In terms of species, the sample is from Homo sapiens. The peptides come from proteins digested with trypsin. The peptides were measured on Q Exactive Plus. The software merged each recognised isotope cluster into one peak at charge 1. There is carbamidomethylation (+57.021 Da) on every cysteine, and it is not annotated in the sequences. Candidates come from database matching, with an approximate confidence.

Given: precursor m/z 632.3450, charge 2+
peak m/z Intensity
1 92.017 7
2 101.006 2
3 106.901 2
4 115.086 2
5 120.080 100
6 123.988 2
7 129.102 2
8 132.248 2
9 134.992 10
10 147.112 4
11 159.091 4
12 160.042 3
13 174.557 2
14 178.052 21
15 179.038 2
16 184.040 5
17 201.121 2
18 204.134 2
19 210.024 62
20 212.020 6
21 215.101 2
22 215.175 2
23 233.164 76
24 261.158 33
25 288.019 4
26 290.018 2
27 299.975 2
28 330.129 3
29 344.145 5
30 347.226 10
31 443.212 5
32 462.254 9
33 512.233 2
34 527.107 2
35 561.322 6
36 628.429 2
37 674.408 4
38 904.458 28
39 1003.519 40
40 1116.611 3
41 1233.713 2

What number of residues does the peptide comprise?
11 residues long.

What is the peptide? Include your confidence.
- FLVDDLVDSLK | confident

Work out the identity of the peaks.
- y1, 147.112
- y3, 347.226
- y4, 462.254
- y5, 561.322
- y6, 674.408
- y8, 904.458
- y9, 1003.519
- y10, 1116.611
- b2, 261.158
- y1-H2O, 129.102
- a2, 233.164
- SL internal, 201.121
- VD internal, 215.101
- VDD internal, 330.129
- DDL internal, 344.145
- LVDD internal, 443.212
- imm(F), 120.080

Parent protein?
Reticulon-4 (RTN4, Q9NQC3), residues 1110 to 1120.